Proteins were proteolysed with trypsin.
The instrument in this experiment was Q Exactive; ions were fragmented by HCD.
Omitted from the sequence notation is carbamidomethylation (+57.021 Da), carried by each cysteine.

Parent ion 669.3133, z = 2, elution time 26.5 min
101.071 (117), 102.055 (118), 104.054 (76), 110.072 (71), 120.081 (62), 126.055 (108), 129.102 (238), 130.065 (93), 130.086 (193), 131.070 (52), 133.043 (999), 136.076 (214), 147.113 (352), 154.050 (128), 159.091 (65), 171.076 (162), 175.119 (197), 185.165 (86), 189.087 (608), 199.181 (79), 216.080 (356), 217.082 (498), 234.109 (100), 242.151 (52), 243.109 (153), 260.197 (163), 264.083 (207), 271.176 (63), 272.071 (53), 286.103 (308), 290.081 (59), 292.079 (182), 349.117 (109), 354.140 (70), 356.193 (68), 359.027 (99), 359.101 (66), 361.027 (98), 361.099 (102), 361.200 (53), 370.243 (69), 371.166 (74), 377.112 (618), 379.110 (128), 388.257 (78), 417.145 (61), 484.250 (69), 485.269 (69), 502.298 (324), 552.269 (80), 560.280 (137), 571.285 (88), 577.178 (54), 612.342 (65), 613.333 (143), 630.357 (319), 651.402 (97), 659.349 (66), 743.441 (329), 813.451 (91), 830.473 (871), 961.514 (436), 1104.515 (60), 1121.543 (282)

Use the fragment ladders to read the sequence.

Converting the precursor at m/z 669.3133 (2+) to neutral mass gives 1336.612 Da.

y ions read from the C-terminal end; the starting point is water plus a proton (19.018):
y1 147.113: +128.095 = K
y2 260.197: +113.084 = L/I
y3 388.257: +128.060 = Q
y4 502.298: +114.041 = N
y5 630.357: +128.059 = Q
y6 743.441: +113.084 = L/I
y7 830.473: +87.032 = S
y8 961.514: +131.041 = M
y9 1121.543: +160.029 = C(+57.02)
Gap from the last y ion to MH+: 216.08 = a gap consistent with D + T, or E + S

In the b series, reading runs from the N-terminus and begins at a proton (1.007):
b2 217.082: +216.075 = a gap consistent with D + T, or E + S
b3 377.112: +160.030 = C(+57.02)

So far the sequence reads {216.075}CMSLQNQLK, with masses in place of the unread parts. Mass does not tell L from I, so L stands for either.

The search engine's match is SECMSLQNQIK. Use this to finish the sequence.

216.075 = SE (calculated 216.075)
Its calculated mass is 1336.612 Da, and the precursor gives 1336.612.

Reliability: 0.99
Labelled peaks:
  133.043 immonium C(cam)
  830.473 y7
  377.112 b3
  189.087 a2
  217.082 b2
  961.514 y8
  147.113 y1
  743.441 y6
  502.298 y4
  630.357 y5
  1121.543 y9
  129.102 y1-H2O
  264.083 int(CM-CO)
  130.086 y1-NH3
  292.079 int(CM)
  260.197 y2
  243.109 int(QN)
  613.333 y5-NH3
  379.110 int(CMS)
  102.055 immonium E
  101.071 immonium Q
  349.117 a3
  361.099 int(CMS-H2O)
  813.451 y7-NH3
  552.269 y9-H2O(2+)
  388.257 y3
  104.054 immonium M
  371.166 int(QNQ)
  370.243 y3-H2O
  485.269 y4-NH3
  484.250 int(LQNQ)
  356.193 int(LQN)
  359.101 b3-H2O
  1104.515 y9-NH3
  290.081 int(EC)
  577.178 b5-H2O
  272.071 int(EC-H2O)
  242.151 int(LQ)